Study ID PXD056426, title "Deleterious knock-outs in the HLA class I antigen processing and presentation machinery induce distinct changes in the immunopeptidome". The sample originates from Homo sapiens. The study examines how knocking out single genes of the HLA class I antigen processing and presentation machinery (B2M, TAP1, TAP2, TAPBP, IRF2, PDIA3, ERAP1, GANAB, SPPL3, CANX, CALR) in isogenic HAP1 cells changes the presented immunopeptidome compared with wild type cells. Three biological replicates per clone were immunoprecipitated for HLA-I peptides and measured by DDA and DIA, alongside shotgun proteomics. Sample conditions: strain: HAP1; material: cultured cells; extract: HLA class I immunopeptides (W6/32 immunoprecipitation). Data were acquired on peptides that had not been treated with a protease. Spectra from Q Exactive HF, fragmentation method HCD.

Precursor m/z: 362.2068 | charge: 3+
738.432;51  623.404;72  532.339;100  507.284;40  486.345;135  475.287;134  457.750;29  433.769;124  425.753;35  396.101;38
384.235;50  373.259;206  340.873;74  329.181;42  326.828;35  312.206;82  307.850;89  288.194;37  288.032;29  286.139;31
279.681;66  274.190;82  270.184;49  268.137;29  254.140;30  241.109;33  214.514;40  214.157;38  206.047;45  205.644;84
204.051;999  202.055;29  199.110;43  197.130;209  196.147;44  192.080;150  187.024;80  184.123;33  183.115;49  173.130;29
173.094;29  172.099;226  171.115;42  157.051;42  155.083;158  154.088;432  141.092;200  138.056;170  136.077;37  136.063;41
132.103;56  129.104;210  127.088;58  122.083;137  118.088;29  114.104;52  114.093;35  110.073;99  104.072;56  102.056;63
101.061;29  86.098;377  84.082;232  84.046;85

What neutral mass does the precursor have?
Evaluating 3 × (m/z − 1.00728) gives 1083.599 Da.

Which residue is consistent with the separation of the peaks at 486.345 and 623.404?
The separation is 137.059, consistent with histidine (H) at residue mass 137.059.

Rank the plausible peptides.
AM(ox)KDHIVRV
Probability: 99%

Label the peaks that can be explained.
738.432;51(y(6))  623.404;72(y(5))  532.339;100(?)  507.284;40(y(8)²⁺)  486.345;135(y(4))  475.287;134(y(8)-CH4SO²⁺)  457.750;29(?)  433.769;124(y(7)²⁺)  425.753;35(?)  396.101;38(?)
384.235;50(?)  373.259;206(y(3))  340.873;74(precursor-CH4SO³⁺)  329.181;42(?)  326.828;35(?)  312.206;82(y(5)²⁺)  307.850;89(?)  288.194;37(?)  288.032;29(?)  286.139;31(?)
279.681;66(?)  274.190;82(y(2))  270.184;49(?)  268.137;29(?)  254.140;30(?)  241.109;33(?)  214.514;40(?)  214.157;38(?)  206.047;45(?)  205.644;84(?)
204.051;999(?)  202.055;29(?)  199.110;43(?)  197.130;209(?)  196.147;44(?)  192.080;150(?)  187.024;80(?)  184.123;33(?)  183.115;49(?)  173.130;29(?)
173.094;29(?)  172.099;226(?)  171.115;42(?)  157.051;42(?)  155.083;158(b(2)-CH4SO)  154.088;432(?)  141.092;200(?)  138.056;170(?)  136.077;37(?)  136.063;41(?)
132.103;56(?)  129.104;210(?)  127.088;58(?)  122.083;137(?)  118.088;29(y(1))  114.104;52(?)  114.093;35(?)  110.073;99(immonium H)  104.072;56(?)  102.056;63(?)
101.061;29(?)  86.098;377(immonium L/I)  84.082;232(immonium K-NH3)  84.046;85(?)